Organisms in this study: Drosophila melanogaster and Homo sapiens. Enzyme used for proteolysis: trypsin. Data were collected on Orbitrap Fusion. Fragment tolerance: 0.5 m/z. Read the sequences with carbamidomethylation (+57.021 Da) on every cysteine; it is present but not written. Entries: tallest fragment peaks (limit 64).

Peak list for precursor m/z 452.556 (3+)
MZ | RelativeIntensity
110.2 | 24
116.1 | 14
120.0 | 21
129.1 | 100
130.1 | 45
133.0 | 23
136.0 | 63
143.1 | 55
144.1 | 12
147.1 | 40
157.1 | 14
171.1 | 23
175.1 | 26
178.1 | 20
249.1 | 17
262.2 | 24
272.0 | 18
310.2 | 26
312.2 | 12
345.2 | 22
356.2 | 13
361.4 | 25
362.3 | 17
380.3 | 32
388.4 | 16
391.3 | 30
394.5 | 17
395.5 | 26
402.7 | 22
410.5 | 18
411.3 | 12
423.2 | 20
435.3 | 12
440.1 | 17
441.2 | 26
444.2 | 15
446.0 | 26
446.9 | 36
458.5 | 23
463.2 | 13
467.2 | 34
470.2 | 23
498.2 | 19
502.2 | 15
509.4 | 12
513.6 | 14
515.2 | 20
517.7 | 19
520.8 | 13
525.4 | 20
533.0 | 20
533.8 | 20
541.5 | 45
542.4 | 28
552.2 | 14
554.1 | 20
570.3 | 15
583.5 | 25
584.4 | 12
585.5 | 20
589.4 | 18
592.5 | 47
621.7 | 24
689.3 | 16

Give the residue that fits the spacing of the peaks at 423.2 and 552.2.
Spacing 129.0 -> glutamate (E), residue mass 129.0.

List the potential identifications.
CQQHIHELYK (near certain)

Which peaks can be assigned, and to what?
110.2	immonium H
129.1	y1-H2O
133.0	a1
136.0	immonium Y
147.1	y1
310.2	y2
345.2	y5^2
402.7	b6^2
423.2	y3
446.9	prec-H2O^3
467.2	b7^2
470.2	y7^2
552.2	y4
554.1	b4
689.3	y5

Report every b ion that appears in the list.
b4, b6 and b7.

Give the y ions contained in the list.
y1, y2, y3, y4, y5 and y7.

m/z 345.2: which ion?
The identity of the m/z 345.2 peak is y5^2: the last 5 residues (HELYK), charge 2+.